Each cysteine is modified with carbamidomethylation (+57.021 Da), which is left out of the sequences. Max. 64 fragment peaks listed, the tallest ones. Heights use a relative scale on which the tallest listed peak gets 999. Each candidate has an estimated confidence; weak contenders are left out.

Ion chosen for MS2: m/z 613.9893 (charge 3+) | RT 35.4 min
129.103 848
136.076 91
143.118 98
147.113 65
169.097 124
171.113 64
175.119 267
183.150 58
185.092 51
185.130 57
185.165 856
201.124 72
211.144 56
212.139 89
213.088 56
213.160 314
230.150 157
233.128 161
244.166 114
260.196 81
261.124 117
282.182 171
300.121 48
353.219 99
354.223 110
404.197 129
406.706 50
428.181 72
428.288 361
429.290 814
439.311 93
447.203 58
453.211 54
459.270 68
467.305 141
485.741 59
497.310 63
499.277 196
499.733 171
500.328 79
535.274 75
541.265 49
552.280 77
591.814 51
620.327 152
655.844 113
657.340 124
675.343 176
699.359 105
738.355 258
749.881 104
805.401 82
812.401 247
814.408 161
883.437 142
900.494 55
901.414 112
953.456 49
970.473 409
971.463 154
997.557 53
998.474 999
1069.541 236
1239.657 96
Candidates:
1. LVETSAGLVSAHSENAVR: 0.99
Formula: C77H130N24O28 | Theoretical neutral mass: 1838.9486 Da | Error: -1.4 ppm | Explained intensity: 37% | Bond coverage: 13 of 17 | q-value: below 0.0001 | Observed mass: 1838.946 Da | Residues the ladder does not order: L1-V2, S13-E14, N15-V17
Interpreted peaks: y1 (175.119), y4 (459.270), y6 (675.343), y7 (812.401), y7++ (406.706), y8 (883.437), y9 (970.473), y9++ (485.741), y10 (1069.541), y10++ (535.274), y11++ (591.814), y12 (1239.657), y12++ (620.327), y13++ (655.844), y14++ (699.359), y15++ (749.881), y16++ (814.408), b2 (213.160), y6-H2O (657.340), y9-NH3 (953.456), y16-H2O++ (805.401), a2 (185.165)

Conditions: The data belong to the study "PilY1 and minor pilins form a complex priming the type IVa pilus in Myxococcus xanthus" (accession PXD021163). Species of origin: Myxococcus xanthus DK 1622. Sample details: strain: DK1622 derivative. Proteins were subjected to digestion with trypsin. MS/MS acquired on Q Exactive.